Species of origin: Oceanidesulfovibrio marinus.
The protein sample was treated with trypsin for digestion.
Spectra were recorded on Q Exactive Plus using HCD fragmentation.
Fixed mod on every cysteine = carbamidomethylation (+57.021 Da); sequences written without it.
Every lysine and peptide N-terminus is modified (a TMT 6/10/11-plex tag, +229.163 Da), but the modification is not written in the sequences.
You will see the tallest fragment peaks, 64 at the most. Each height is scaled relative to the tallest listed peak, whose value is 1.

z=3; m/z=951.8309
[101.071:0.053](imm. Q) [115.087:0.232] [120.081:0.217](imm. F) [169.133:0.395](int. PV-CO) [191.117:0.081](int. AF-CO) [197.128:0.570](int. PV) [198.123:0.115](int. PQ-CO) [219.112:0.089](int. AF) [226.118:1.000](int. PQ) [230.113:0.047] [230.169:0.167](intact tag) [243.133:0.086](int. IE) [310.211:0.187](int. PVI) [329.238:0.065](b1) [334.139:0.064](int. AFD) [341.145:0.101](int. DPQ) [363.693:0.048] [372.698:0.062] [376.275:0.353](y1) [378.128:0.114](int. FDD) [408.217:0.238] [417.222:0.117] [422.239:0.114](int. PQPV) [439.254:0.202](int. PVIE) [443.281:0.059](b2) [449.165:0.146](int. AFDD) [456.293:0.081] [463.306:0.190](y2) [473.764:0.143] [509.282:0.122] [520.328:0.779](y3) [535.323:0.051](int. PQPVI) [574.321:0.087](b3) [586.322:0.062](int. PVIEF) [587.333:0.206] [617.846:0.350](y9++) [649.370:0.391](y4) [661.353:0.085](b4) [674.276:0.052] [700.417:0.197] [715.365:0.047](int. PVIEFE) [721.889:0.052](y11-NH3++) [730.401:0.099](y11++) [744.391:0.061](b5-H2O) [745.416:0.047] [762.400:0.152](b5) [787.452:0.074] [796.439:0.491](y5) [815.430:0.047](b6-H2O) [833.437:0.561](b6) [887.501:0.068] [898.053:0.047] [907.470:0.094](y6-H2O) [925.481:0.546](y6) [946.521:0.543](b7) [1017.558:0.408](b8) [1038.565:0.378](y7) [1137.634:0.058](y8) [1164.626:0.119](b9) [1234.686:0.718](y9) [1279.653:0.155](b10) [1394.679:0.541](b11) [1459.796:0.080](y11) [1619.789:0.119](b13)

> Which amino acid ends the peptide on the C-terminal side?
Lysine [K].

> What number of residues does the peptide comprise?
A total of 22 residues.

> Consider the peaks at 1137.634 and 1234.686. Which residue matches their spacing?
Difference 97.052, in line with proline (P) (residue mass 97.053).

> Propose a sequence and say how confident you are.
1. VNMSTAIAFDDPQPVIEFEGSK (confidence 99%)

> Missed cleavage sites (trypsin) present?
No, none.